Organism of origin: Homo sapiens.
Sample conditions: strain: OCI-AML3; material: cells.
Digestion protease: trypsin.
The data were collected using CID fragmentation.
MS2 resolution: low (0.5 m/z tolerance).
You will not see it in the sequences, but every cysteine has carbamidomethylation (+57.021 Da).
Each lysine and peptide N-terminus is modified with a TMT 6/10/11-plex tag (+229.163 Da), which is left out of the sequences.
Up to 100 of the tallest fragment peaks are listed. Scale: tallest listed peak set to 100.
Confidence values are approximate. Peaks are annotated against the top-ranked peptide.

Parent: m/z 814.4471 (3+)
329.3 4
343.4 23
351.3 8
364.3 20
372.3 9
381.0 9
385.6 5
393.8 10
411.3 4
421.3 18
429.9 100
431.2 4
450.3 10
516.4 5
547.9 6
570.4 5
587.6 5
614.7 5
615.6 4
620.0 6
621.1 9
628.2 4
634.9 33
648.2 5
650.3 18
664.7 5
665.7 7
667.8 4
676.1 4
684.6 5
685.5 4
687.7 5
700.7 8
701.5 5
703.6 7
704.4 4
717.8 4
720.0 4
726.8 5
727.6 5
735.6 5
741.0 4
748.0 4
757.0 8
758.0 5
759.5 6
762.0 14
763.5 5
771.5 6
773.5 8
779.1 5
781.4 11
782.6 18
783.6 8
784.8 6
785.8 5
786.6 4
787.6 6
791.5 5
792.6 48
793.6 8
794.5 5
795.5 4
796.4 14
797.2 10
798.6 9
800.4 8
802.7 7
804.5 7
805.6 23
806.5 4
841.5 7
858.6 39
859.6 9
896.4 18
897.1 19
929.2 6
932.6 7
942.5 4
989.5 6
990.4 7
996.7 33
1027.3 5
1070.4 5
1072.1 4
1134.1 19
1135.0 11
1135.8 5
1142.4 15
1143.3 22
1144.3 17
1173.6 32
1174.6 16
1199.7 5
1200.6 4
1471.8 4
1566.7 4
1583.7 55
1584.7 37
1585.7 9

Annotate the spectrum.
450.3 → y3
650.3 → y5
989.5 → y8
1173.6 → y10
1583.7 → y14
792.6 → y14++
372.3 → b2++
858.6 → b3
429.9 → b3++
634.9 → b7++
896.4 → b12++
996.7 → b14++
1134.1 → b16++
859.6 → b3 isotope
1174.6 → y10 isotope
1584.7 → y14 isotope

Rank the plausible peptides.
KRDPPSEPSPLEAEFQR
Confidence: 0.98

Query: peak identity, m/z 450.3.
You are looking at y3 at m/z 450.3, which corresponds to the last 3 residues (FQR), charge 1+.

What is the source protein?
Receptor-type tyrosine-protein phosphatase C (PTPRC, P08575), residues 934 to 950.